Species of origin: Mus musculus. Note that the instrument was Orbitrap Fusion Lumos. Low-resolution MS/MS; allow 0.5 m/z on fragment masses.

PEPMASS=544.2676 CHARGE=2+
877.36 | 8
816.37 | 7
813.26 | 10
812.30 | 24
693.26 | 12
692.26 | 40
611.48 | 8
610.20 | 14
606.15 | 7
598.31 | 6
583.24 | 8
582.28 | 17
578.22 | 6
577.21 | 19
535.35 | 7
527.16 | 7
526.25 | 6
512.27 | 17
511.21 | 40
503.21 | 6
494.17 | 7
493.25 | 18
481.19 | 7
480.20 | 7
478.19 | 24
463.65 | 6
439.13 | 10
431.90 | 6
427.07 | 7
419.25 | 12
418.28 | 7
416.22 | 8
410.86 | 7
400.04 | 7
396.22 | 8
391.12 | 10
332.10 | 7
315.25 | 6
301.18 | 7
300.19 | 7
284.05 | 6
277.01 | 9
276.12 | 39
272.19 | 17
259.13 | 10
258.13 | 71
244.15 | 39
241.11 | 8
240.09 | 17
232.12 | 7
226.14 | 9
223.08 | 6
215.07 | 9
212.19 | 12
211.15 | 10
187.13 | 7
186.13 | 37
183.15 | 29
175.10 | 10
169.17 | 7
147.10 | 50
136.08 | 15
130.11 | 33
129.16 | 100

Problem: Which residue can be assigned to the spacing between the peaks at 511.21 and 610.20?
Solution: Gap 98.99: valine (V), residue mass 99.07.

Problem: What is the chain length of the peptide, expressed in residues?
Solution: 10 residues long.

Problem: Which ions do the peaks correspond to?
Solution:
147.10 y1 +K
276.12 y2 +E
391.12 y3 +D
478.19 y4 +S
577.21 y5 +V
692.26 y6 +D
410.86 y7^2 +K
877.36 y8 +G
439.13 y8^2
211.15 b2 +[Dehydrated]-EV
396.22 b4 +GK
511.21 b5 +D
610.20 b6 +V
812.30 b8 +SD
258.13 y2-18
493.25 b5-18
183.15 a2
240.09 a3
582.28 a6
535.35 prec-18^2
512.27 b5 isotope
578.22 y5 isotope
693.26 y6 isotope
813.26 b8 isotope

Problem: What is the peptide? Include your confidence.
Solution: [Dehydrated]-EVGKDVSDEK
Estimated confidence: very high, 99%

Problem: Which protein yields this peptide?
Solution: Citrate synthase, mitochondrial (Cs, Q9CZU6), residues 318 to 327.

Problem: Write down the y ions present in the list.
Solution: y1, y2, y3, y4, y5, y6, y7 and y8.

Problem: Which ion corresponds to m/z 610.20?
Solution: At m/z 610.20 the ion is b6, which denotes the first 6 residues (EVGKDV), charge 1+.